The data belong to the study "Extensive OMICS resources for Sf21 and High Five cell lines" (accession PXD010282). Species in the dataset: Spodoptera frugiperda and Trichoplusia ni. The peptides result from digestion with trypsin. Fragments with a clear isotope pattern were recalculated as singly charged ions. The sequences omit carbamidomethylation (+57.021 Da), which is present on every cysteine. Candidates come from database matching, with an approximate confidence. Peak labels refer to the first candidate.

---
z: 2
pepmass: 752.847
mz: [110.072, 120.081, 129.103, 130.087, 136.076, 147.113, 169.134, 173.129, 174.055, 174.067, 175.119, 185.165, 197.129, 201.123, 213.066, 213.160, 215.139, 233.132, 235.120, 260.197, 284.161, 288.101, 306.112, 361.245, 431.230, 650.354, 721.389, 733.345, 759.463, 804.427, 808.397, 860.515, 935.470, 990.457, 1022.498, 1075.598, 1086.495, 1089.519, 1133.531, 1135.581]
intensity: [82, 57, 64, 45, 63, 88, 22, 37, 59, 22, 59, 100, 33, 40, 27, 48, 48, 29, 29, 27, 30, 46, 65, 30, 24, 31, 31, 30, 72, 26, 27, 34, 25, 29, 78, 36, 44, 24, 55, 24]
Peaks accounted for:
y1 +K 147.11
y2 +I 260.20
y6 650.35
y7 +A 721.39
y10 +SMM(ox) 1086.50
b3 +ASM(ox) 306.11
y1-H2O 129.10
y1-NH3 130.09
y8-CH4SO 804.43
y9-CH4SO 935.47
y10-CH4SO 1022.50
y11-CH4SO 1135.58
b3-H2O 288.10
imm F 120.08
Rank 1: ASM(ox)ISMM(ox)AGADFIK
Match probability: 50%
Could also be: ASM(ox)ISM(ox)MAGADFIK (confidence 40%)
Same sequence; the site is what is uncertain.
Observed mass: 1503.679 Da